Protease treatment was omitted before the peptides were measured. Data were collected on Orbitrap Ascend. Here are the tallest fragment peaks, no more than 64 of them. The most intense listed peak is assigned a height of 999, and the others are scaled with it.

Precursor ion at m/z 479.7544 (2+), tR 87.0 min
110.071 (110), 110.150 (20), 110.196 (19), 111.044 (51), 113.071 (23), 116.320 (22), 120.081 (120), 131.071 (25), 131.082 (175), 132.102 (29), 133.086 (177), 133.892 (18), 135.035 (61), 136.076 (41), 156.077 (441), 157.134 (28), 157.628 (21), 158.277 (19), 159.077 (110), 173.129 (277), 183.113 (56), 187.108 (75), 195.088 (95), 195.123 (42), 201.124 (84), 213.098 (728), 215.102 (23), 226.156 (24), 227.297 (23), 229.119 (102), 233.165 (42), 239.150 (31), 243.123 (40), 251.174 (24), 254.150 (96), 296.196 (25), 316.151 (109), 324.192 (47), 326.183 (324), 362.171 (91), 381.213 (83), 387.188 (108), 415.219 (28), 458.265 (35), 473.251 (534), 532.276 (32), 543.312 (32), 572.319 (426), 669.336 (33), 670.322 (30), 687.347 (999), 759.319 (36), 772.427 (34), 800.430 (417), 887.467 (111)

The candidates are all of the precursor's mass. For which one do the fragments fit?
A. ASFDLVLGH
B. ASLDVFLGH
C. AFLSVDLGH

B, peptide ASLDVFLGH.

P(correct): 99%
Peak identities:
  687.347 y6
  213.098 y2
  473.251 y4
  156.077 y1
  572.319 y5
  800.430 y7
  326.183 y3
  173.129 int SL-CO
  131.082 a2
  120.081 imm(F)
  887.467 y8
  159.077 b2
  110.071 imm(H)
  316.151 int SLD
  387.188 b4
  229.119 int LD
  254.150 b3-H2O
  195.088 y2-H2O
  362.171 int DVF
  201.124 int SL
  187.108 int DV-CO
  183.113 int SL-H2O
  669.336 y6-H2O
  415.219 int SLDV
  215.102 int DV